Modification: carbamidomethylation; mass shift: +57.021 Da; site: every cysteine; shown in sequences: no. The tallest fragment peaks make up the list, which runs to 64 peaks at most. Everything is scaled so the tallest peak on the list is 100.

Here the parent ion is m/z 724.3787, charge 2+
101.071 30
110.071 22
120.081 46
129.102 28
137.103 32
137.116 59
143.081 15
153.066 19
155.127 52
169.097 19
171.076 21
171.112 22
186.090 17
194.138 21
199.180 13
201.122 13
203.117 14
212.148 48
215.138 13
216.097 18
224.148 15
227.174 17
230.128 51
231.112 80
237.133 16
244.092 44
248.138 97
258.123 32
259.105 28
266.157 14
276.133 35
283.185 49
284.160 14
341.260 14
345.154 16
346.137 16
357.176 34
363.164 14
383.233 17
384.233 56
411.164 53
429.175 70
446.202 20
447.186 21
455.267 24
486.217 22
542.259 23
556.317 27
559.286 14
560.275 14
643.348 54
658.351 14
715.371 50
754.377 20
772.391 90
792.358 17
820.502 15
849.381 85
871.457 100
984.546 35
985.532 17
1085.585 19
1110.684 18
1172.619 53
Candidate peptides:
1. QFSTLVESTATAGK(+8), probability 99%
Calculated monoisotopic mass: 1446.7446 Da; Mass error: -1.2 ppm; Cleavages seen: 12 of 13; Protein match: TATA box-binding protein-associated factor RNA polymerase I subunit B (TAF1B, Q53T94); Species: Homo sapiens; Precursor neutral mass: 1446.743 Da
Fragment assignments:
a1 101.07
Imm-F 120.08
y1-H2O 137.12
y1 155.13
y2-H2O 194.14
y2 212.15
internal TL 215.14
a2 248.14
b2-H2O 258.12
b2-NH3 259.11
y3-NH3 266.16
b2 276.13
y3 283.19
b3-H2O 345.15
b3-NH3 346.14
b3 363.16
y4 384.23
b4-H2O 446.20
b4-NH3 447.19
y5 455.27
y6 556.32
b5-H2O 559.29
b5-NH3 560.28
y7 643.35
b6-H2O 658.35
prec-H2O^2 715.37
y8-H2O 754.38
y8 772.39
y9 871.46
y10 984.55
y11 1085.59
y12 1172.62

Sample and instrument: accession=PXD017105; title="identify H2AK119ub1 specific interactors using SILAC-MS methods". Sample origin: Homo sapiens. The sample: strain: HEK293T; material: nuclear extract pull-down; extract: mononucleosome pull-down, in-gel digest; bait: H2AK119ub1 mononucleosome and unmodified H2A mononucleosome mixed. For digestion, trypsin was used. For these measurements the instrument was Q Exactive and fragmentation was done by HCD.